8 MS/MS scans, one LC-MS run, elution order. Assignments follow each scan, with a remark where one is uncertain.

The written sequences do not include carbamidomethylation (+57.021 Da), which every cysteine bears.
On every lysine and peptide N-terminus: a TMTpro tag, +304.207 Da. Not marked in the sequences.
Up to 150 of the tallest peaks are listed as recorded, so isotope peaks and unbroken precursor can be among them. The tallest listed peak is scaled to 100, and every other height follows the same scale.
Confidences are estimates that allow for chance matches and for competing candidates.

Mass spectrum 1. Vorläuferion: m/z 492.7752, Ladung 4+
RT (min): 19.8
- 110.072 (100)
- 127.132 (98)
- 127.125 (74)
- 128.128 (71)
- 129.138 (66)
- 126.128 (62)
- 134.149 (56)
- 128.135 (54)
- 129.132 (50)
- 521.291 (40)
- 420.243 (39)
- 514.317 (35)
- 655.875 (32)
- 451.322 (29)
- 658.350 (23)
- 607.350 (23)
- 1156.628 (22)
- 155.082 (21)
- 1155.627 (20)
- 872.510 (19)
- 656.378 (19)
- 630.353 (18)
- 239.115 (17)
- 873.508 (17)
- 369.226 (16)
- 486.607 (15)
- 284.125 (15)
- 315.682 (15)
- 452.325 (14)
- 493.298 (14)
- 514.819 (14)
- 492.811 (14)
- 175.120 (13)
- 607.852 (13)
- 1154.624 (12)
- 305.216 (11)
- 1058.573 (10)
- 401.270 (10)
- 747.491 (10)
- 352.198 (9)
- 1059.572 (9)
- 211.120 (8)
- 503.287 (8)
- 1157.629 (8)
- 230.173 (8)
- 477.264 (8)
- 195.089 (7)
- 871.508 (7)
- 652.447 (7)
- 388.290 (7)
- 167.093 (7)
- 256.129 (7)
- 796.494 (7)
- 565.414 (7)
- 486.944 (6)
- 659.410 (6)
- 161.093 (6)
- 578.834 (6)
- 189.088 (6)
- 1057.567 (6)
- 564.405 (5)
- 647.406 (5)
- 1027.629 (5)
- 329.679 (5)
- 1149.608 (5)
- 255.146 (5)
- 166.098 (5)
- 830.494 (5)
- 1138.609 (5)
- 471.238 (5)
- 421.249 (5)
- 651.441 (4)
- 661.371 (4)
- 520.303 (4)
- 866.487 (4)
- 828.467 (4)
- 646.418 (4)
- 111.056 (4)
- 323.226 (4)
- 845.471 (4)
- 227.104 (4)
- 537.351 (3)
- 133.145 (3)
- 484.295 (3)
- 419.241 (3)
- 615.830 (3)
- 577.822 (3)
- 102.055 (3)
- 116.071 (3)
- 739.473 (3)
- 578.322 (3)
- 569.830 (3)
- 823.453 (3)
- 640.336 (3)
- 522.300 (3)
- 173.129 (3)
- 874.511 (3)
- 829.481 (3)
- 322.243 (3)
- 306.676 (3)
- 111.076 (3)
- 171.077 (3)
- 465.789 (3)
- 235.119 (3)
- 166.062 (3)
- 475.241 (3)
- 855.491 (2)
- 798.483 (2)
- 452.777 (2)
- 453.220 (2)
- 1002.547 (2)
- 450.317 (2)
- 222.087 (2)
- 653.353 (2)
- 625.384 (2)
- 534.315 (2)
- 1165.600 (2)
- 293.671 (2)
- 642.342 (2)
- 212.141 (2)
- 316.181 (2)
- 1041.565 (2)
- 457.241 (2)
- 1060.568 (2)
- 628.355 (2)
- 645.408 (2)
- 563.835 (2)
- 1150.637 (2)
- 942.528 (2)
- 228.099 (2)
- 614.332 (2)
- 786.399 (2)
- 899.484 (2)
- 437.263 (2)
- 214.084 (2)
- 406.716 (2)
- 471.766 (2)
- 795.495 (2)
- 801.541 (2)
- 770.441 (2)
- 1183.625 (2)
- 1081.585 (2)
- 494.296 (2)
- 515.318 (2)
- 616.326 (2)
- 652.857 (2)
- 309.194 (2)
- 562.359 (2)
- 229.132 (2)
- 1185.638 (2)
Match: DTHPGEPEKPPR [very strong, 99%]
What each peak is: 110.072 [immonium H], 127.132 [reporter], 127.125 [reporter], 128.128 [reporter], 129.138 [reporter], 126.128 [reporter], 134.149 [reporter], 128.135 [reporter], 129.132 [reporter], 521.291 [b2], 420.243 [b1], 514.317 [y6(2+)], 655.875 [y9(2+)], 658.350 [b3], 607.350 [y8(2+)], 155.082 [PG internal], 656.378 [y9(2+) iso1], 630.353 [a3], 239.115 [TH internal], 369.226 [y3], 284.125 [PGE internal], 514.819 [y6(2+) iso1], 175.120 [y1], 607.852 [y8(2+) iso1], 305.216 [cleaved tag], 401.270 [y4(2+)], 352.198 [y3-NH3], 211.120 [TH-CO internal], 659.410 [PEK internal], 578.834 [y7(2+)], 1027.629 [y6], 329.679 [b3(2+)], 255.146 [y2-NH3], 471.238 [b6(2+)], 421.249 [b1 iso1], 227.104 [EP internal], 133.145 [reporter], 102.055 [immonium E], 569.830 [y7-H2O(2+)], 640.336 [b3-H2O], 111.076 [immonium H iso1], 465.789 [y5(2+)], 235.119 [HP internal], 942.528 [PGEPEK internal], 406.716 [b5(2+)], 515.318 [y6(2+) iso2]

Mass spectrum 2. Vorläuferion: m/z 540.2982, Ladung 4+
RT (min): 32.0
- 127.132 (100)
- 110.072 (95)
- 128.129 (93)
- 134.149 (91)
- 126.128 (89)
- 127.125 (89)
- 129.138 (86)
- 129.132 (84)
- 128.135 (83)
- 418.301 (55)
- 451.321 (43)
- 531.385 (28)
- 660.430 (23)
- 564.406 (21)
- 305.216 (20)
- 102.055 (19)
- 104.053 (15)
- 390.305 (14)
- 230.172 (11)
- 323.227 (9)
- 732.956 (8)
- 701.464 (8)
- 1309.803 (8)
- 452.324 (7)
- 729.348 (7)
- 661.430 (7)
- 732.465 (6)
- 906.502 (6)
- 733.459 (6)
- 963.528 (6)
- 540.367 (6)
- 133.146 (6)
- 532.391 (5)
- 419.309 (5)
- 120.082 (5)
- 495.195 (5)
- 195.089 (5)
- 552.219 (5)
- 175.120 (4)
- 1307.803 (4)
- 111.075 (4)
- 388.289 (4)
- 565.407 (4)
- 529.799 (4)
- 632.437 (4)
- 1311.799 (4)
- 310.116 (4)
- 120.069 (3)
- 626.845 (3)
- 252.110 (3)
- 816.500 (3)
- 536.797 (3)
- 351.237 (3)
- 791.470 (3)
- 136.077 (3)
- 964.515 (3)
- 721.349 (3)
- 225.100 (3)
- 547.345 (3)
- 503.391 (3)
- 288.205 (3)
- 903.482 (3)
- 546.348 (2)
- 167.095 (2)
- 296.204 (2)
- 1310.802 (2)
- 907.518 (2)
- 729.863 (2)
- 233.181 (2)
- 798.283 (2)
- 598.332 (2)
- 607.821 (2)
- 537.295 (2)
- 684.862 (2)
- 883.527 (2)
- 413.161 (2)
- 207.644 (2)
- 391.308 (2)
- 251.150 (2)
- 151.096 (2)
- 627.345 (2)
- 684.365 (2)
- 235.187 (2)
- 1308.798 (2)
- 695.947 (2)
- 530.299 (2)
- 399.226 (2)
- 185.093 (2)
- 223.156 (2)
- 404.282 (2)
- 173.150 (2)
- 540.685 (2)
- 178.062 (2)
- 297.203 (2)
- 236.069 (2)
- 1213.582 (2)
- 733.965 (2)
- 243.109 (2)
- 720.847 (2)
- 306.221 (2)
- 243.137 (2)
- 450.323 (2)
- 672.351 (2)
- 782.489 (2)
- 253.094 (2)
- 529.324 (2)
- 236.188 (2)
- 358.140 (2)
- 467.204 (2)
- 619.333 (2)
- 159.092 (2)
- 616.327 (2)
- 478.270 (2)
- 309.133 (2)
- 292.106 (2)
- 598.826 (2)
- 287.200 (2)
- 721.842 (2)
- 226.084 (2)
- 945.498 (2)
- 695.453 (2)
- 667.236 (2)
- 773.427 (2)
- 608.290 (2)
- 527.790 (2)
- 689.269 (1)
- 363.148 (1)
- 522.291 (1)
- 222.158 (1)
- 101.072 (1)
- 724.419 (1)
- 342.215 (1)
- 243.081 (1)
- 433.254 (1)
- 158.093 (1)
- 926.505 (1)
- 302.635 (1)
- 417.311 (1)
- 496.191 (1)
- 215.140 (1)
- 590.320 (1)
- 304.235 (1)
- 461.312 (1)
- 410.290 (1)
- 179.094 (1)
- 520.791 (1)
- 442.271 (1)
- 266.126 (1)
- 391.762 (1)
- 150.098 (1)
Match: LLEMDGHNQDHLK [very strong, 99%]
What each peak is: 127.132 [reporter], 110.072 [immonium H], 128.129 [reporter], 134.149 [reporter], 126.128 [reporter], 127.125 [reporter], 129.138 [reporter], 129.132 [reporter], 128.135 [reporter], 418.301 [b1], 451.321 [y1], 531.385 [b2], 660.430 [b3], 564.406 [y2], 305.216 [cleaved tag], 102.055 [immonium E], 104.053 [immonium M], 390.305 [a1], 701.464 [y3], 452.324 [y1 iso1], 729.348 [b10(2+)], 661.430 [b3 iso1], 906.502 [b5], 963.528 [b6], 133.146 [reporter], 532.391 [b2 iso1], 495.195 [HNQD internal], 195.089 [GH internal], 111.075 [immonium H iso1], 565.407 [y2 iso1], 529.799 [y6(2+)], 632.437 [a3], 310.116 [DGH internal], 626.845 [y8(2+)], 252.110 [HN internal], 816.500 [y4], 351.237 [y3(2+)], 791.470 [b4], 721.349 [b10-NH3(2+) iso1], 225.100 [DH-CO internal], 503.391 [a2], 167.095 [GH-CO internal], 598.332 [y7(2+)], 607.821 [b8(2+)], 684.862 [y9(2+) iso1], 391.308 [a1 iso1], 251.150 [HL internal], 627.345 [y8(2+) iso1], 684.365 [y9(2+)], 530.299 [y6(2+) iso1], 399.226 [y7(3+)], 223.156 [HL-CO internal], 243.109 [NQ internal], 720.847 [b10-NH3(2+)], 306.221 [cleaved tag iso1], 243.137 [LE internal], 253.094 [DH internal], 358.140 [NQD internal], 309.133 [GHN internal], 945.498 [b6-H2O], 101.072 [immonium Q], 215.140 [LE-CO internal], 520.791 [y6-H2O(2+)]

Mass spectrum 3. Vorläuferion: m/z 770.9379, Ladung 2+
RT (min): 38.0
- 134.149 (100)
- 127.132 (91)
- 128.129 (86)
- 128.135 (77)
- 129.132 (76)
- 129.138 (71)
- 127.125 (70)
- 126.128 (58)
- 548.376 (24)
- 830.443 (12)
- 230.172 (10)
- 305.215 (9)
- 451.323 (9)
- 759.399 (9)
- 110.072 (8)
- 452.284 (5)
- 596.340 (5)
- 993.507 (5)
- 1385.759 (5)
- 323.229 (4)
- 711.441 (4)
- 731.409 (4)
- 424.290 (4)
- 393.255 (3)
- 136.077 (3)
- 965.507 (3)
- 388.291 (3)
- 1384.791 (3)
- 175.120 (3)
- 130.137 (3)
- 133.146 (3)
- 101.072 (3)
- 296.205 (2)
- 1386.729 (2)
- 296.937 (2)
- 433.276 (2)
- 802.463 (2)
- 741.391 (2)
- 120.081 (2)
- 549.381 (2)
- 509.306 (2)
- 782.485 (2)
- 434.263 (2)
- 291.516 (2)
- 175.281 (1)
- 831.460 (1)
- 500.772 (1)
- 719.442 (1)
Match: FGSYAYPK [very strong, 99%]
What each peak is: 134.149 [reporter], 127.132 [reporter], 128.129 [reporter], 128.135 [reporter], 129.132 [reporter], 129.138 [reporter], 127.125 [reporter], 126.128 [reporter], 548.376 [y2], 830.443 [b5], 305.215 [cleaved tag], 451.323 [y1], 759.399 [b4], 452.284 [b1], 596.340 [b3], 993.507 [b6], 711.441 [y3], 731.409 [a4], 424.290 [a1], 136.077 [immonium Y], 965.507 [a6], 130.137 [reporter], 133.146 [reporter], 741.391 [b4-H2O], 120.081 [immonium F], 549.381 [y2 iso1], 509.306 [b2], 782.485 [y4]

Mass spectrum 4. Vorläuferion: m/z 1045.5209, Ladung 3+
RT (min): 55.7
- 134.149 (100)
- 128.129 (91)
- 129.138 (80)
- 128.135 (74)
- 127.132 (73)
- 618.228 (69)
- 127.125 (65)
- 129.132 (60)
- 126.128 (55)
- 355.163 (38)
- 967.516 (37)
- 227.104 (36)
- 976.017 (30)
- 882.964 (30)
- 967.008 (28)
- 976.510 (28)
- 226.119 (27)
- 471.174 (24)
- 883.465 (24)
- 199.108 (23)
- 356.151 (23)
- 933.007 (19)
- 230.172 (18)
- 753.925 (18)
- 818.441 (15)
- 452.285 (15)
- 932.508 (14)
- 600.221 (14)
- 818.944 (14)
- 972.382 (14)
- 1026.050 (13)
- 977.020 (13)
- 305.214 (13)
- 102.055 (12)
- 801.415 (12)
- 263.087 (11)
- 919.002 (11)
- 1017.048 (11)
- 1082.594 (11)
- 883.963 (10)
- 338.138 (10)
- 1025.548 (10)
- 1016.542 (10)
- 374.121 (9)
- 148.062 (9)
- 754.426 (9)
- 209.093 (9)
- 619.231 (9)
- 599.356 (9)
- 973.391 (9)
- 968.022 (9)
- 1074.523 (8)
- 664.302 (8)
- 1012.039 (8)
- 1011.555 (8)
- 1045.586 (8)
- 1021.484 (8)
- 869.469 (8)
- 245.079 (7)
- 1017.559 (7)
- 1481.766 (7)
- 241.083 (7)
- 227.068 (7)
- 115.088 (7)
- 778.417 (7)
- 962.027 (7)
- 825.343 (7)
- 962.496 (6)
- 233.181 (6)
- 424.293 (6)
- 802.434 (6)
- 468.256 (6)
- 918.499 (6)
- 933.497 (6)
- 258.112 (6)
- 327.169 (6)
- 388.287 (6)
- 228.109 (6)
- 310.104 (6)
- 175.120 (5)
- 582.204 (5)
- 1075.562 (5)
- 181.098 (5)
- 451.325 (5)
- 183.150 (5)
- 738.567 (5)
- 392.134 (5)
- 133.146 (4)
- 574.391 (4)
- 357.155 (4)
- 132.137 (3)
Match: FFSDCLKEEVSVLPQEPEEDE [very strong, 99%]
What each peak is: 134.149 [reporter], 128.129 [reporter], 129.138 [reporter], 128.135 [reporter], 127.132 [reporter], 618.228 [y5], 127.125 [reporter], 129.132 [reporter], 126.128 [reporter], 355.163 [PQE internal], 967.516 [b11-H2O(2+) iso1], 227.104 [EP internal], 976.017 [b11(2+)], 882.964 [b9(2+)], 967.008 [b11-H2O(2+)], 226.119 [PQ internal], 471.174 [PEED internal], 883.465 [b9(2+) iso1], 199.108 [EP-CO internal], 933.007 [b10(2+) iso1], 753.925 [b7(2+)], 818.441 [b8(2+)], 452.285 [b1], 932.508 [b10(2+)], 600.221 [y5-H2O], 818.944 [b8(2+) iso1], 972.382 [y8], 1026.050 [b12(2+) iso1], 305.214 [cleaved tag], 102.055 [immonium E], 801.415 [b4], 263.087 [y2], 1017.048 [b12-H2O(2+) iso1], 883.963 [b9(2+) iso2], 1025.548 [b12(2+)], 1016.542 [b12-H2O(2+)], 374.121 [y3-H2O], 148.062 [y1], 754.426 [b7(2+) iso1], 209.093 [EP-H2O internal], 619.231 [y5 iso1], 599.356 [b2], 973.391 [y8 iso1], 968.022 [b11-H2O(2+) iso2], 1074.523 [b6], 245.079 [y2-H2O], 424.293 [a1], 258.112 [QE internal], 228.109 [EP internal iso1], 392.134 [y3], 133.146 [reporter], 132.137 [reporter]

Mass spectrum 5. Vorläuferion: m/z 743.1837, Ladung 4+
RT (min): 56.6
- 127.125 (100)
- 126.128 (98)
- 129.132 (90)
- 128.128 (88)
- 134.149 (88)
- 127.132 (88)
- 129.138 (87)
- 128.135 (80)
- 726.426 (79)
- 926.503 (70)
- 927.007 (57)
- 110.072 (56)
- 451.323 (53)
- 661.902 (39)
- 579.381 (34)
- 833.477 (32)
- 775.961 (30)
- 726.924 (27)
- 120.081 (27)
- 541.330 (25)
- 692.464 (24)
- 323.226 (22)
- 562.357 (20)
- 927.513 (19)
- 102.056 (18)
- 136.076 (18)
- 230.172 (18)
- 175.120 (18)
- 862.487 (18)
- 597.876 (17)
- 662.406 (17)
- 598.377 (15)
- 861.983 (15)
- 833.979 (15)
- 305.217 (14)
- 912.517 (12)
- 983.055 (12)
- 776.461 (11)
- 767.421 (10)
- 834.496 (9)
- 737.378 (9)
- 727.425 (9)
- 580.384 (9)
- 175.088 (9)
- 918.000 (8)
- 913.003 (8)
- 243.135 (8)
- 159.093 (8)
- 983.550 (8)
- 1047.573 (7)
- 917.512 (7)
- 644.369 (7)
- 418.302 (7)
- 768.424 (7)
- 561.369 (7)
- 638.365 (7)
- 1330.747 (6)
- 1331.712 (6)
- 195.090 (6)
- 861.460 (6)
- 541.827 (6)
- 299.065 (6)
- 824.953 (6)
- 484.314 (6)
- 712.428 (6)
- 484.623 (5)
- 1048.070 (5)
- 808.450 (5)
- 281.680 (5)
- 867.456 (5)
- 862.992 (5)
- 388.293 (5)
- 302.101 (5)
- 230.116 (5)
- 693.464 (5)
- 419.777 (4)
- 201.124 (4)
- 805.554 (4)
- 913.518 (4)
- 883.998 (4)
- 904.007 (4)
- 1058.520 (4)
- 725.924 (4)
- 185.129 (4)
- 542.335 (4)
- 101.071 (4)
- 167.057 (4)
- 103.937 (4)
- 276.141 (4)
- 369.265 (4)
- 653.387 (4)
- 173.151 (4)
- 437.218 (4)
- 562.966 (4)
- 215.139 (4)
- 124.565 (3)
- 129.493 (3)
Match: KTENLQEVDGEIEALLQK [very strong, 99%]
What each peak is: 127.125 [reporter], 126.128 [reporter], 129.132 [reporter], 128.128 [reporter], 134.149 [reporter], 127.132 [reporter], 129.138 [reporter], 128.135 [reporter], 726.426 [b7(2+)], 926.503 [b11(2+)], 927.007 [b11(2+) iso1], 451.323 [y1], 661.902 [b6(2+)], 579.381 [y2], 833.477 [b9(2+)], 775.961 [b8(2+)], 726.924 [b7(2+) iso1], 541.330 [b4(2+)], 692.464 [y3], 562.357 [y2-NH3], 927.513 [b11(2+) iso2], 102.056 [immonium E], 862.487 [b10(2+) iso1], 597.876 [b5(2+)], 662.406 [b6(2+) iso1], 598.377 [b5(2+) iso1], 861.983 [b10(2+)], 833.979 [b9(2+) iso1], 305.217 [cleaved tag], 983.055 [b12(2+)], 776.461 [b8(2+) iso1], 727.425 [b7(2+) iso2], 580.384 [y2 iso1], 918.000 [b11-NH3(2+)], 243.135 [EI internal], 983.550 [b12(2+) iso1], 1047.573 [b13(2+)], 917.512 [b11-H2O(2+)], 561.369 [y2-H2O], 541.827 [b4(2+) iso1], 824.953 [b9-NH3(2+)], 484.314 [b3(2+)], 1048.070 [b13(2+) iso1], 281.680 [y2-NH3(2+)], 862.992 [b10(2+) iso2], 302.101 [DGE internal], 693.464 [y3 iso1], 805.554 [y4], 185.129 [AL internal], 101.071 [immonium Q], 369.265 [b1(2+)], 653.387 [b6-NH3(2+)], 215.139 [EI-CO internal]

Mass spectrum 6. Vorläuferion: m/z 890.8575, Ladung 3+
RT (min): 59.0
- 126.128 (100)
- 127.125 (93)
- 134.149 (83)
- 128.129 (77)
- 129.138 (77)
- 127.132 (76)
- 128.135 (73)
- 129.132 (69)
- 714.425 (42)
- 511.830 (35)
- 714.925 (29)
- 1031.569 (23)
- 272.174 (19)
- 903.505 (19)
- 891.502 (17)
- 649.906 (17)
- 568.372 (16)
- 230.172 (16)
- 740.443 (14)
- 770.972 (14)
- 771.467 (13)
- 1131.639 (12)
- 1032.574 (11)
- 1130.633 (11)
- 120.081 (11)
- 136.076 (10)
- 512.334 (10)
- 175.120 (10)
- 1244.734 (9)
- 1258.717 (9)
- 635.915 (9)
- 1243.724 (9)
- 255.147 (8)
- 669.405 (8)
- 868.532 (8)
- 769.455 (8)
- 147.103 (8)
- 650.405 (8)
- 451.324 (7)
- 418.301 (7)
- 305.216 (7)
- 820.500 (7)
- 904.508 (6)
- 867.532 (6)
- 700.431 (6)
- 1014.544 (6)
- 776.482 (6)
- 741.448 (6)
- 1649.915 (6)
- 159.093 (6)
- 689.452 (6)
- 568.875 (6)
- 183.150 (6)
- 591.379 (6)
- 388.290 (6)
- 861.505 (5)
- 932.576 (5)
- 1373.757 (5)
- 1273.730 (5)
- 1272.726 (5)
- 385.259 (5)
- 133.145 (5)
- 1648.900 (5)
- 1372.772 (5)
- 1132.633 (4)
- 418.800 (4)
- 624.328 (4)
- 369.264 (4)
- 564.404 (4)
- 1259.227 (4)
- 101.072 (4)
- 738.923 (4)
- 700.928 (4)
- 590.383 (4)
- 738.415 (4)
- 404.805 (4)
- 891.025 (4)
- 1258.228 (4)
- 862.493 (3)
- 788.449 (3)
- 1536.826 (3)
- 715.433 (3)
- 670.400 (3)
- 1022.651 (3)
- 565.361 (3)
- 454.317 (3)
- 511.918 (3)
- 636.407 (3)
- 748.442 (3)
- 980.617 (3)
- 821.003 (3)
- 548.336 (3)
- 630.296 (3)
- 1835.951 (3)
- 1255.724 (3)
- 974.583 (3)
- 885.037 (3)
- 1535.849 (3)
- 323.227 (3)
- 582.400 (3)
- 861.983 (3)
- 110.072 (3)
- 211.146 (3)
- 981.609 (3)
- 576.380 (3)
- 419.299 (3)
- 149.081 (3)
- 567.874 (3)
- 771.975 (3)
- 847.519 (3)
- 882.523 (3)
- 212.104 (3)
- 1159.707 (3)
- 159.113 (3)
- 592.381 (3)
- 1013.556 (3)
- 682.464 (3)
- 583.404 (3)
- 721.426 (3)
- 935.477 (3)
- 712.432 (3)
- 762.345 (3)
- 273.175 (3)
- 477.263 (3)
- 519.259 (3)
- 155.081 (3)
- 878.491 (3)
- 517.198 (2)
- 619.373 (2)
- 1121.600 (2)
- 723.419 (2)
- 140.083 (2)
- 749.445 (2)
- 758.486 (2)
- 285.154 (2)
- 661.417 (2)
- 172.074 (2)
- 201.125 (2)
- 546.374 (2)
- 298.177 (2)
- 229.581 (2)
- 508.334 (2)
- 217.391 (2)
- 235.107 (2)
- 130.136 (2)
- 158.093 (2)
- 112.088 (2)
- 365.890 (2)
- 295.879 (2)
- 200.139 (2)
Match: KVADLYELVQYAGNIIPR [very strong, 99%]
What each peak is: 126.128 [reporter], 127.125 [reporter], 134.149 [reporter], 128.129 [reporter], 129.138 [reporter], 127.132 [reporter], 128.135 [reporter], 129.132 [reporter], 714.425 [b7(2+)], 511.830 [b4(2+)], 714.925 [b7(2+) iso1], 1031.569 [y9], 272.174 [y2], 903.505 [y8], 649.906 [b6(2+)], 568.372 [b5(2+)], 740.443 [y7], 770.972 [b8(2+)], 771.467 [b8(2+) iso1], 1131.639 [y10 iso1], 1032.574 [y9 iso1], 1130.633 [y10], 136.076 [immonium Y], 512.334 [b4(2+) iso1], 175.120 [y1], 1244.734 [y11 iso1], 1243.724 [y11], 255.147 [y2-NH3], 669.405 [y6], 650.405 [b6(2+) iso1], 305.216 [cleaved tag], 820.500 [b9(2+)], 904.508 [y8 iso1], 1014.544 [y9-NH3], 741.448 [y7 iso1], 1649.915 [y14 iso1], 568.875 [b5(2+) iso1], 183.150 [IP-CO internal], 385.259 [y3], 133.145 [reporter], 1648.900 [y14], 1372.772 [y12], 1132.633 [y10 iso2], 369.264 [b1(2+)], 101.072 [immonium Q], 715.433 [b7(2+) iso2], 1022.651 [b4], 454.317 [b3(2+)], 821.003 [b9(2+) iso1], 1535.849 [y13], 211.146 [IP internal], 771.975 [b8(2+) iso2], 273.175 [y2 iso1], 723.419 [y7-NH3], 172.074 [GN internal], 235.107 [YA internal], 130.136 [reporter], 158.093 [y1-NH3], 112.088 [immonium R-NH3]
Likely co-fragmented peptide: LTAVSVGVQGSGWGWLGFNK [z=3] - 451.324 [y1], 590.383 [b3], 689.452 [b4], 712.432 [y3], 769.455 [y4], 932.576 [b7], 1159.707 [b9]

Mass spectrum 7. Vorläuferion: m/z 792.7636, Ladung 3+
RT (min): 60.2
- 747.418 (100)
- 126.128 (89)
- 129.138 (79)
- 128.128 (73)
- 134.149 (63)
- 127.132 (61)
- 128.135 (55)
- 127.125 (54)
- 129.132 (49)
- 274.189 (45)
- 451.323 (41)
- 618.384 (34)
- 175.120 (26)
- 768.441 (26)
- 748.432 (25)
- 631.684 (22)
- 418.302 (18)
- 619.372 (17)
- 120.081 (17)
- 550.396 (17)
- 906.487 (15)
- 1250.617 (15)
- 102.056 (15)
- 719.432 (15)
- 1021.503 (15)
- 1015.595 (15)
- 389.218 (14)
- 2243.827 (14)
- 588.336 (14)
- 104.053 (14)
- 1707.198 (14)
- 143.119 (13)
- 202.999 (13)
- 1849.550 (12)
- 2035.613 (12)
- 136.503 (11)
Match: LAEEPLGLEVDQFLEDVR [strong, 90%]
What each peak is: 126.128 [reporter], 129.138 [reporter], 128.128 [reporter], 134.149 [reporter], 127.132 [reporter], 128.135 [reporter], 127.125 [reporter], 129.132 [reporter], 274.189 [y2], 618.384 [b3], 175.120 [y1], 418.302 [b1], 120.081 [immonium F], 102.056 [immonium E], 1021.503 [y8], 389.218 [y3]

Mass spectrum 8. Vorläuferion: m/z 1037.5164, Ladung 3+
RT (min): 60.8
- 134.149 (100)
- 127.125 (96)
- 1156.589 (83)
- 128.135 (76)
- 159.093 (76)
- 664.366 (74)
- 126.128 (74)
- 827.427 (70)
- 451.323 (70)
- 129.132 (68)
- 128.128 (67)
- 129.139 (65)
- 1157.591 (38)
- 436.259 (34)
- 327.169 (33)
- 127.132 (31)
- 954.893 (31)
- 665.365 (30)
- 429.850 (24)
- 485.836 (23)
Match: MVEYLTDWVMGTSNQAADDDIK [weak, 60%]
What each peak is: 134.149 [reporter], 127.125 [reporter], 1156.589 [b7], 128.135 [reporter], 159.093 [immonium W], 664.366 [b3], 126.128 [reporter], 827.427 [b4], 451.323 [y1], 129.132 [reporter], 128.128 [reporter], 129.139 [reporter], 1157.591 [b7 iso1], 436.259 [b1], 127.132 [reporter], 665.365 [b3 iso1]

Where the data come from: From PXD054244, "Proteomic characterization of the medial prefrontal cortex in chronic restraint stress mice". Sample origin: Mus musculus. Sample conditions: material: medial prefrontal cortex. Digestion was done with trypsin. The instrument in this experiment was Orbitrap Fusion Lumos.